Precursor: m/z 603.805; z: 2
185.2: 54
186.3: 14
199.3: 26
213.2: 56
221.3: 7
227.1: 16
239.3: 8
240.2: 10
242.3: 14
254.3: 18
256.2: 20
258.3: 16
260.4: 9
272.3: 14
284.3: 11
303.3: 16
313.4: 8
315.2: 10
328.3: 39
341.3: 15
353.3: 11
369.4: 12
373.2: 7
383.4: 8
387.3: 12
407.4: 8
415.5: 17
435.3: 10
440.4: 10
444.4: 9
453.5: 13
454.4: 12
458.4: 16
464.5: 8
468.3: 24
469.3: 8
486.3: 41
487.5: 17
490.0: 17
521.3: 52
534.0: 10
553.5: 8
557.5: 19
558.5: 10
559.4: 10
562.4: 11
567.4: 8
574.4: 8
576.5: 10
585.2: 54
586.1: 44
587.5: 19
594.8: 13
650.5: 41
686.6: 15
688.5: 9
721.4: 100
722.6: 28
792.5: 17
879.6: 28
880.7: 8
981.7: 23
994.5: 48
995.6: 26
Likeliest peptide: IVDSAAENM[Oxidation]IK
Confidence in the match: 0.99
Alternative assignments: n/a
Mods: oxidation on M9; Theoretical neutral mass: 1205.5962 Da; Backbone bonds with an ion: 8 of 10; Specificity: one end was not made by the enzyme; Order not shown by the fragments: I1-V2, I10-K11
Fragment assignments:
185.2: 54 = a2
186.3: 14 = ?
199.3: 26 = ?
213.2: 56 = b2
221.3: 7 = ?
227.1: 16 = ?
239.3: 8 = ?
240.2: 10 = ?
242.3: 14 = y2-H2O
254.3: 18 = ?
256.2: 20 = ?
258.3: 16 = ?
260.4: 9 = y2
272.3: 14 = ?
284.3: 11 = ?
303.3: 16 = ?
313.4: 8 = ?
315.2: 10 = ?
328.3: 39 = b3
341.3: 15 = ?
353.3: 11 = ?
369.4: 12 = ?
373.2: 7 = ?
383.4: 8 = ?
387.3: 12 = a4
407.4: 8 = y3
415.5: 17 = ?
435.3: 10 = ?
440.4: 10 = y8(2+)
444.4: 9 = ?
453.5: 13 = ?
454.4: 12 = ?
458.4: 16 = ?
464.5: 8 = ?
468.3: 24 = b5-H2O
469.3: 8 = b5-H2O+i
486.3: 41 = b5
487.5: 17 = b5+i
490.0: 17 = ?
521.3: 52 = y4
534.0: 10 = ?
553.5: 8 = ?
557.5: 19 = ?
558.5: 10 = ?
559.4: 10 = ?
562.4: 11 = ?
567.4: 8 = ?
574.4: 8 = ?
576.5: 10 = ?
585.2: 54 = ?
586.1: 44 = ?
587.5: 19 = ?
594.8: 13 = p-H2O(2+)
650.5: 41 = y5
686.6: 15 = b7
688.5: 9 = ?
721.4: 100 = y6
722.6: 28 = y6+i
792.5: 17 = y7
879.6: 28 = y8
880.7: 8 = y8+i
981.7: 23 = ?
994.5: 48 = y9
995.6: 26 = y9+i

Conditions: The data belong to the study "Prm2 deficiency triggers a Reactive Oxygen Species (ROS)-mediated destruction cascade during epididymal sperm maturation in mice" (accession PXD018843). The analysed material came from Mus musculus. The peptides come from proteins digested with trypsin. Run on LTQ Orbitrap Elite, fragmented with CID. Fragment tolerance: 0.5 m/z.